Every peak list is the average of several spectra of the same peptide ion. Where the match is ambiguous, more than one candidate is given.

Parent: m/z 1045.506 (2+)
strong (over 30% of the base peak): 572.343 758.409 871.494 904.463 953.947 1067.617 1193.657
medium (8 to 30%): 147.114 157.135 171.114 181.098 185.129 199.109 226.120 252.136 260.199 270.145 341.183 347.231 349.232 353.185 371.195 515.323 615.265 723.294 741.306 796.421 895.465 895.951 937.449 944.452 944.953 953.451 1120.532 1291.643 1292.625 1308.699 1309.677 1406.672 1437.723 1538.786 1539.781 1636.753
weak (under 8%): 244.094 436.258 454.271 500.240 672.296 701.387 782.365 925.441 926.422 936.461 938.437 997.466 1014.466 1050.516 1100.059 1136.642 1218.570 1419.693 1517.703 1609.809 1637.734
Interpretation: ALPTATEDGS(+79.97)PVLGEGPASLK
Confidence: 99%
PTMs: phosphorylation on S10
Molecular formula: C87H145N22O35P
Backbone bonds with an ion: 13 of 20
Fragment assignments: 758.409 [y8], 1067.617 [y11], 572.343 [y6], 904.463 [y19-H3PO4 2+], 871.494 [y9], 1193.657 [y13-H3PO4], 953.947 [y19 2+ isotope], 615.265 [internal PTATED], 199.109 [internal PT], 252.136 [internal PTA-H2O], 1539.781 [y16-H3PO4 isotope], 1308.699 [y14-H3PO4], 515.323 [y5], 1538.786 [y16-H3PO4], 181.098 [internal PT-H2O], 270.145 [internal PTA], 171.114 [internal LG], 1291.643 [y13], 347.231 [y3], 1406.672 [y14], 1437.723 [y15-H3PO4], 371.195 [internal PTAT], 260.199 [y2], 226.120 [internal GPA], 147.114 [y1], 953.451 [y19 2+], 1636.753 [y16], 185.129 [b2], 944.953 [y19-H2O 2+ isotope], 157.135 [a2], 1292.625 [y13 isotope], 944.452 [y19-H2O 2+], 1609.809 [y17-H3PO4], 244.094 [internal GEG], 701.387 [y7], 500.240 [internal PTATE], 1517.703 [y15-H2O], 925.441 [b10-H3PO4], 1136.642 [y12-H3PO4], 436.258 [b5-H2O], 1637.734 [y16 isotope], 454.271 [b5]

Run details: Source organism: Mus musculus. The method of fragmentation was HCD.